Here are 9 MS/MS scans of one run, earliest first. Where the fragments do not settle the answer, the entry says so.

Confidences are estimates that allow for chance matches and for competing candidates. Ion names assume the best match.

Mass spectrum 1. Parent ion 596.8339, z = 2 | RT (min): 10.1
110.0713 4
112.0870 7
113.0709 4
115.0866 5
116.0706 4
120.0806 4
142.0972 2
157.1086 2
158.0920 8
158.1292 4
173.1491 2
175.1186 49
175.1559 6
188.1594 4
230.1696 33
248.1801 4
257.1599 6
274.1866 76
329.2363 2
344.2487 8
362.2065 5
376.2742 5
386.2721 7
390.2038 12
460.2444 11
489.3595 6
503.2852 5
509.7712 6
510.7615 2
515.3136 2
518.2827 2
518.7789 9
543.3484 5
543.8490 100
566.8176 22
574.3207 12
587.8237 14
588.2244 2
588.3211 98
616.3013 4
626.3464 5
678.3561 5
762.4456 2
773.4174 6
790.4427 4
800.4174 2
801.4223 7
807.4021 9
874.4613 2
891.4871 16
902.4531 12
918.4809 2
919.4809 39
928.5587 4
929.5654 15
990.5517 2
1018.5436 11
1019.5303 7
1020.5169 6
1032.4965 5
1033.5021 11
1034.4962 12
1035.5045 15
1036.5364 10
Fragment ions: [(588.3211, "parent-NH3++"), (274.1866, "y2"), (175.1186, "y1"), (919.4809, "b6"), (230.1696, "whole tag"), (891.4871, "a6"), (587.8237, "parent-H2O++"), (902.4531, "b6-NH3"), (460.2444, "b6++"), (1018.5436, "b7"), (158.0920, "y1-NH3"), (112.0870, "imm R-NH3"), (773.4174, "b5-NH3"), (257.1599, "y2-NH3"), (626.3464, "b4-NH3"), (678.3561, "y6"), (120.0806, "imm F"), (790.4427, "b5"), (762.4456, "a5"), (990.5517, "a7"), (157.1086, "y1-H2O"), (515.3136, "b2")]
First choice: (tmt)-ERAGFEVR, probability 70% / (tmt)-REAGFEVR, probability 15%
The order of two neighbouring residues is in doubt.

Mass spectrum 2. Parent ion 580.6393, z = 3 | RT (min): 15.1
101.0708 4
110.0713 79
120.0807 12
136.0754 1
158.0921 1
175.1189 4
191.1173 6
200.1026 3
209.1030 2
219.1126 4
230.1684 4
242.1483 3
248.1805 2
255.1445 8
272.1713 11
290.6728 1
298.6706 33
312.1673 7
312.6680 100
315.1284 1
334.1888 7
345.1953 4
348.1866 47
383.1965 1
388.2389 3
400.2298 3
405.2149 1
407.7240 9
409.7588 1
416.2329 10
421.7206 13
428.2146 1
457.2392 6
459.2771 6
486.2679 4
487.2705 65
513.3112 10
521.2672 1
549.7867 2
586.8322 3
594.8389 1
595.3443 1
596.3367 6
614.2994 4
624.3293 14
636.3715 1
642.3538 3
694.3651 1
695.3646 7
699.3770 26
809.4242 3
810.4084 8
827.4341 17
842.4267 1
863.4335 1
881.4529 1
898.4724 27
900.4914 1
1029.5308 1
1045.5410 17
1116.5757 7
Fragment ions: [(312.6680, "b4++"), (110.0713, "imm H"), (487.2705, "b3"), (348.1866, "b5++"), (898.4724, "y8"), (699.3770, "y6"), (827.4341, "y7"), (1045.5410, "y9"), (624.3293, "b4"), (421.7206, "b6++"), (120.0807, "imm F"), (272.1713, "y2"), (416.2329, "b2"), (513.3112, "y4"), (810.4084, "y7-NH3"), (255.1445, "y2-NH3"), (695.3646, "b5"), (1116.5757, "y10"), (191.1173, "int(AF-CO)"), (459.2771, "a3"), (457.2392, "b7++"), (596.3367, "a4"), (230.1684, "whole tag"), (101.0708, "imm Q"), (219.1126, "int(AF)"), (614.2994, "b10++"), (175.1189, "y1"), (345.1953, "b1"), (642.3538, "y5"), (388.2389, "a2"), (809.4242, "y7-H2O"), (200.1026, "int(AQ)"), (400.2298, "y3"), (242.1483, "int(LQ)"), (209.1030, "int(AH)"), (158.0921, "y1-NH3"), (881.4529, "y8-NH3"), (405.2149, "y7-H2O++"), (521.2672, "b8++"), (842.4267, "b6"), (428.2146, "int(QGEL)"), (315.1284, "int(QGE)")]
First choice: (tmt)-DAAHAFAQGELQPR, probability 99%
PTMs: a TMT 6/10/11-plex tag on the N-terminus | Chemical formula: C73[13C]4H119N22[15N]O23 | Bonds covered: 13 of 13 | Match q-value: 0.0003

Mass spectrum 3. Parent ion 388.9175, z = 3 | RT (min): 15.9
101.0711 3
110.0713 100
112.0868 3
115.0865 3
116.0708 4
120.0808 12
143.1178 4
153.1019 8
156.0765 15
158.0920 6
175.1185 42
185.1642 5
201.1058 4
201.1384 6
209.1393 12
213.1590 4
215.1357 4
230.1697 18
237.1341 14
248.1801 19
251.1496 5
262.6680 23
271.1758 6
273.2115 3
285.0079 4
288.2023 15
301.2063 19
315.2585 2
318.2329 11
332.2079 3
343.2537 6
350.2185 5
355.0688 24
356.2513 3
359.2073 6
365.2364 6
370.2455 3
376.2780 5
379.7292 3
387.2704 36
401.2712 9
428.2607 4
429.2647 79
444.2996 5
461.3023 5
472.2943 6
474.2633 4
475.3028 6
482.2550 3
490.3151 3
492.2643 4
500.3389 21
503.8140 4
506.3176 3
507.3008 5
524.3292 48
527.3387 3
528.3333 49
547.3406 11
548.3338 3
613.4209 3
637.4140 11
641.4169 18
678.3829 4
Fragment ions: [(110.0713, "imm H"), (429.2647, "b2"), (528.3333, "b3"), (524.3292, "y4"), (175.1185, "y1"), (387.2704, "y3"), (262.6680, "y4++"), (500.3389, "a3"), (301.2063, "b1"), (641.4169, "b4"), (230.1697, "whole tag"), (288.2023, "y2"), (237.1341, "int(HV)"), (209.1393, "int(HV-CO)"), (637.4140, "y5"), (401.2712, "a2"), (271.1758, "y2-NH3"), (158.0920, "y1-NH3"), (251.1496, "int(LH)"), (507.3008, "y4-NH3"), (350.2185, "int(VLH)"), (185.1642, "int(VL-CO)"), (213.1590, "int(VL)"), (112.0868, "imm R-NH3"), (613.4209, "a4"), (273.2115, "a1"), (101.0711, "imm Q"), (506.3176, "y4-H2O"), (370.2455, "y3-NH3")]
First choice: (tmt)-AQVLHVLR, probability 99%
PTMs: a TMT 6/10/11-plex tag on the N-terminus | Chemical formula: C50[13C]4H94N15[15N]O12 | Bonds covered: 7 of 7 | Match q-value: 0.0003 | Protein: GTPase HflX (hflX, A0A5P6NCJ9)

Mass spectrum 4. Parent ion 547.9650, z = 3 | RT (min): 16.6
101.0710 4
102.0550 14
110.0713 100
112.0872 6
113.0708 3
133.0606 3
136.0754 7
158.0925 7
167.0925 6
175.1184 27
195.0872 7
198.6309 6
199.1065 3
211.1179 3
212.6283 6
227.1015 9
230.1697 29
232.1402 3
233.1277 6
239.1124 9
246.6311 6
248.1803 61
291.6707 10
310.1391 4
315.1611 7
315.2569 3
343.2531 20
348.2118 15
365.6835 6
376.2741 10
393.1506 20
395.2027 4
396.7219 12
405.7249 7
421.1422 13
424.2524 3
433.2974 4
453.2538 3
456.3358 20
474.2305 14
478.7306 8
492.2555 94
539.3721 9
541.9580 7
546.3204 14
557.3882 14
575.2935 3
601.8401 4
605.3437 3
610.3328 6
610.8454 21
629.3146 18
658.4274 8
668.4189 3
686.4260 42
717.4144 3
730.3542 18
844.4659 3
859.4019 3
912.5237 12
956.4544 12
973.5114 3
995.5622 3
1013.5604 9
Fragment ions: [(110.0713, "imm H"), (492.2555, "y4"), (686.4260, "b4"), (230.1697, "whole tag"), (175.1184, "y1"), (456.3358, "b2"), (343.2531, "b1"), (629.3146, "y5"), (730.3542, "y6"), (102.0550, "imm E"), (557.3882, "b3"), (912.5237, "b6"), (956.4544, "y8"), (227.1015, "int(EP)"), (539.3721, "b3-H2O"), (1013.5604, "b7"), (239.1124, "int(TH)"), (658.4274, "a4"), (478.7306, "y8++"), (136.0754, "imm Y"), (541.9580, "parent-H2O+++"), (158.0925, "y1-NH3"), (315.1611, "y5++"), (365.6835, "y6++"), (246.6311, "y4++"), (112.0872, "imm R-NH3"), (395.2027, "y3"), (668.4189, "b4-H2O"), (211.1179, "int(TH-CO)"), (199.1065, "int(EP-CO)"), (315.2569, "a1"), (859.4019, "y7"), (995.5622, "b7-H2O"), (232.1402, "y2")]
First choice: (tmt)-LLTEPETHPYGR, probability 99%
PTMs: a TMT 6/10/11-plex tag on the N-terminus | Chemical formula: C71[13C]4H117N18[15N]O22 | Bonds covered: 11 of 11 | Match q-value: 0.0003 | Protein: Uncharacterized protein (D0Y83_12470, A0A5P6ND78)

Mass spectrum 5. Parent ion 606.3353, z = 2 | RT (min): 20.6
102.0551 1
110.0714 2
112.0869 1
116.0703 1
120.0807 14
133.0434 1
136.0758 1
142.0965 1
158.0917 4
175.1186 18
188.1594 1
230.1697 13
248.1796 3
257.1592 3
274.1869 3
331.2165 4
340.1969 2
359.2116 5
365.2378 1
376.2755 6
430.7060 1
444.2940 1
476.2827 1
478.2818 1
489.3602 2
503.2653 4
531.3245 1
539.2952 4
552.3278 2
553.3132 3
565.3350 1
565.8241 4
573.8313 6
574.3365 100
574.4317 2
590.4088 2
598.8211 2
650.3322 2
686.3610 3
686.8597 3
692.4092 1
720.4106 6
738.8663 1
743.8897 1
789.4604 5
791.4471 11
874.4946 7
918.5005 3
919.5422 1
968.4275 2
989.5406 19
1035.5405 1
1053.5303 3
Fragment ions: [(574.3365, "parent-CH4SO++"), (175.1186, "y1"), (120.0807, "imm F"), (230.1697, "whole tag"), (791.4471, "b5"), (720.4106, "b4"), (359.2116, "b1"), (789.4604, "y7-CH4SO"), (158.0917, "y1-NH3"), (331.2165, "a1"), (257.1592, "y2-NH3"), (274.1869, "y2"), (478.2818, "a2"), (112.0869, "imm R-NH3"), (102.0551, "imm E")]
First choice: (tmt)-EFTLAM(ox)VR, probability 99%
PTMs: a TMT 6/10/11-plex tag on the N-terminus and oxidation on M6 | Chemical formula: C51[13C]4H91N12[15N]O15S | Bonds covered: 5 of 7 | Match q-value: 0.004

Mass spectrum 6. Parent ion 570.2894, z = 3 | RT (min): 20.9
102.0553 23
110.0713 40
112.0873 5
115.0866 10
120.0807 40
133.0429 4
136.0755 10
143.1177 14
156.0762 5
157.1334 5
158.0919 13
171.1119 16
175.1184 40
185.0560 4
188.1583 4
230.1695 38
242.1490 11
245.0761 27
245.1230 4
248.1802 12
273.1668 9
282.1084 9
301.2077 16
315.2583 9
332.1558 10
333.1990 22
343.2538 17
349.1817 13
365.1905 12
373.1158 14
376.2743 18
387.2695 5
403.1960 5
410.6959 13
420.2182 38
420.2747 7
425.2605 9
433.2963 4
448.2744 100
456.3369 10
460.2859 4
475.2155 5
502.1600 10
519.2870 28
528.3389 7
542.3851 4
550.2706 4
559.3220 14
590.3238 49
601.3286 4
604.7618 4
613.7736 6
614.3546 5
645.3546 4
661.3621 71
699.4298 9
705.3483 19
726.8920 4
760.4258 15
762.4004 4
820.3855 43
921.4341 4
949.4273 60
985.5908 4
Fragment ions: [(448.2744, "b2"), (661.3621, "y7"), (949.4273, "b6"), (590.3238, "y6"), (820.3855, "b5"), (175.1184, "y1"), (120.0807, "imm F"), (230.1695, "whole tag"), (420.2182, "y4"), (519.2870, "y5"), (245.0761, "int(DE)"), (102.0553, "imm E"), (171.1119, "int(VA)"), (301.2077, "b1"), (760.4258, "y8"), (143.1177, "int(VA-CO)"), (373.1158, "int(PC(cam)D)"), (158.0919, "y1-NH3"), (349.1817, "y3"), (242.1490, "int(VAA)"), (502.1600, "int(PC(cam)DE)"), (332.1558, "y3-NH3"), (420.2747, "a2"), (403.1960, "y4-NH3"), (112.0873, "imm R-NH3"), (921.4341, "a6"), (133.0429, "imm C(cam)"), (245.1230, "y2-NH3")]
First choice: (tmt)-AFPC(cam)DEVAAVASSR, probability 99%
PTMs: a TMT 6/10/11-plex tag on the N-terminus and carbamidomethylation on C4 | Chemical formula: C70[13C]4H118N19[15N]O24S | Bonds covered: 10 of 13 | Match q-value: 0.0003 | Protein: Aspartate-semialdehyde dehydrogenase (asd, A0A222EUC2)

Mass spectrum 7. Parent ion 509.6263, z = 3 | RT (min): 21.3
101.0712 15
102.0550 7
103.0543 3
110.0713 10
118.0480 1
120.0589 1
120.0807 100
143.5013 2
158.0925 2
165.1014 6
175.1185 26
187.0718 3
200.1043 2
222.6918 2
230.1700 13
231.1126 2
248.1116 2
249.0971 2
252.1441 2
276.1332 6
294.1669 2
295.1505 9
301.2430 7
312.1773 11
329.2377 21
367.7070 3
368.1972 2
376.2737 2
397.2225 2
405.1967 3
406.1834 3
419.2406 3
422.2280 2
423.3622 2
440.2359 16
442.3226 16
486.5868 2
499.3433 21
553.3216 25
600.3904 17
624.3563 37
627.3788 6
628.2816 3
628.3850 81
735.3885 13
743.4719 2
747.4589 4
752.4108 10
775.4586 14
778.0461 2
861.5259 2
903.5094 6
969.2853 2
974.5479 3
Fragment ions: [(120.0807, "imm F"), (628.3850, "b4"), (624.3563, "y5"), (175.1185, "y1"), (553.3216, "y4"), (329.2377, "b1"), (499.3433, "b3"), (600.3904, "a4"), (442.3226, "b2"), (440.2359, "y3"), (101.0712, "imm Q"), (775.4586, "b5"), (230.1700, "whole tag"), (735.3885, "y6-NH3"), (312.1773, "y2"), (110.0713, "imm H"), (752.4108, "y6"), (295.1505, "y2-NH3"), (102.0550, "imm E"), (301.2430, "a1"), (903.5094, "b6"), (276.1332, "int(FQ)"), (747.4589, "a5"), (974.5479, "b7"), (187.0718, "int(GE)"), (368.1972, "y6-NH3++"), (294.1669, "y2-H2O"), (200.1043, "int(QA)"), (158.0925, "y1-NH3"), (422.2280, "y3-H2O")]
First choice: (tmt)-VIGEFQALQHR, probability 99%
PTMs: a TMT 6/10/11-plex tag on the N-terminus | Chemical formula: C66[13C]4H112N19[15N]O18 | Bonds covered: 10 of 10 | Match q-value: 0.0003

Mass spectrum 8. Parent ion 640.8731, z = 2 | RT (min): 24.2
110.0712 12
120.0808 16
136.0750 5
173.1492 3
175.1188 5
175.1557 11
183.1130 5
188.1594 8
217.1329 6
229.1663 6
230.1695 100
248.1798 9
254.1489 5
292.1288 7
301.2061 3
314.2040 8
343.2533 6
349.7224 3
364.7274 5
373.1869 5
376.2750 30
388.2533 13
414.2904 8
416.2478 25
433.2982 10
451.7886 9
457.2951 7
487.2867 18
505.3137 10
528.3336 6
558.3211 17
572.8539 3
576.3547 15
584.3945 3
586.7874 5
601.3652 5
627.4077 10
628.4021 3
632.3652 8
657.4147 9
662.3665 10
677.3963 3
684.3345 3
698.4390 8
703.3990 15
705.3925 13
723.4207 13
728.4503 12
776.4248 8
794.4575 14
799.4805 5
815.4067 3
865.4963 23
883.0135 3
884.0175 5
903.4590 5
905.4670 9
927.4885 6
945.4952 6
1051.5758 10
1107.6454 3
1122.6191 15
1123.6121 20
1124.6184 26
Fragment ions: [(230.1695, "whole tag"), (376.2750, "y1"), (416.2478, "b1"), (865.4963, "y6"), (487.2867, "b2"), (558.3211, "b3"), (120.0808, "imm F"), (576.3547, "y3"), (794.4575, "y5"), (705.3925, "b4"), (723.4207, "y4"), (388.2533, "a1"), (505.3137, "y2"), (905.4670, "b6"), (632.3652, "parent-NH3++"), (776.4248, "b5"), (677.3963, "a4")]
First choice: (tmt)-WAAFAEK(tmt), probability 99%
PTMs: a TMT 6/10/11-plex tag on the N-terminus and a TMT 6/10/11-plex tag on K7 | Chemical formula: C56[13C]8H95N11[15N]2O14 | Bonds covered: 6 of 6 | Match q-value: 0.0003 | Protein: RNA polymerase sigma factor RpoD (rpoD, A0A3T1CIW0)

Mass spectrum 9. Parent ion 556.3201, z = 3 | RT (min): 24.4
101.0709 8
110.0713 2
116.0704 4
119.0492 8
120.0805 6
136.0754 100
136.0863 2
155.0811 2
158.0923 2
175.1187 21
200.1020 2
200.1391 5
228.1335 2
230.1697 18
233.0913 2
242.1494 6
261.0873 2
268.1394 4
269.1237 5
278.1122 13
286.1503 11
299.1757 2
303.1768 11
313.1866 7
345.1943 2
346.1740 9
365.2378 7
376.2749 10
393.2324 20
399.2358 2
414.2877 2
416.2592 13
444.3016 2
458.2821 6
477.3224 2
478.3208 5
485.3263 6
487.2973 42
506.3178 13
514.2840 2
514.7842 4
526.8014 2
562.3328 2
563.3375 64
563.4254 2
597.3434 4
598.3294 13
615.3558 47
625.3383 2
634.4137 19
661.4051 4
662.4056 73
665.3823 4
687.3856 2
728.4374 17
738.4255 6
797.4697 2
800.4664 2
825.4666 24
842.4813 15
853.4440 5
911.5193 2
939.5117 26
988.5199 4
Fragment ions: [(136.0754, "imm Y"), (662.4056, "b4"), (563.3375, "b3"), (615.3558, "y5"), (487.2973, "y4"), (939.5117, "b6"), (825.4666, "b5"), (175.1187, "y1"), (393.2324, "b1"), (634.4137, "a4"), (230.1697, "whole tag"), (728.4374, "y6"), (842.4813, "y7"), (278.1122, "int(YN)"), (506.3178, "b2"), (598.3294, "y5-NH3"), (416.2592, "y3"), (286.1503, "y2-NH3"), (303.1768, "y2"), (101.0709, "imm Q"), (365.2378, "a1"), (313.1866, "int(IQA)"), (242.1494, "int(IQ)"), (478.3208, "a2"), (200.1391, "int(NI-CO)"), (988.5199, "y8-NH3"), (399.2358, "y3-NH3"), (158.0923, "y1-NH3"), (200.1020, "int(QA)"), (228.1335, "int(NI)"), (797.4697, "a5"), (911.5193, "a6")]
First choice: (tmt)-YIGVYNIQAIQR, probability 99%
PTMs: a TMT 6/10/11-plex tag on the N-terminus | Chemical formula: C74[13C]4H124N19[15N]O20 | Bonds covered: 11 of 11 | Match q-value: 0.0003 | Protein: Polysaccharide export protein (D0Y83_12435, A0A5P6NDH2)

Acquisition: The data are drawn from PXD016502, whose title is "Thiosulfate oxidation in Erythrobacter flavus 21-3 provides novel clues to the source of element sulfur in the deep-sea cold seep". The sample under study is from Qipengyuania flava. The study asks how the cold-seep bacterium Erythrobacter flavus 21-3, which lacks the Sox complex, oxidises thiosulfate and makes zero-valent sulfur. TMT proteomics compared cells grown in 2216E medium with or without 40 mM thiosulfate, harvested at 18 h and 36 h, in three biological replicates. Candidate genes were then tested with knockout mutants. Sample conditions: strain: 21-3; genome: CP032228; material: cells; genotype: wild type; medium: 2216E marine broth in artificial seawater. Peptides were generated by digestion with trypsin. Mass spectrometer Q Exactive Plus, fragmentation HCD.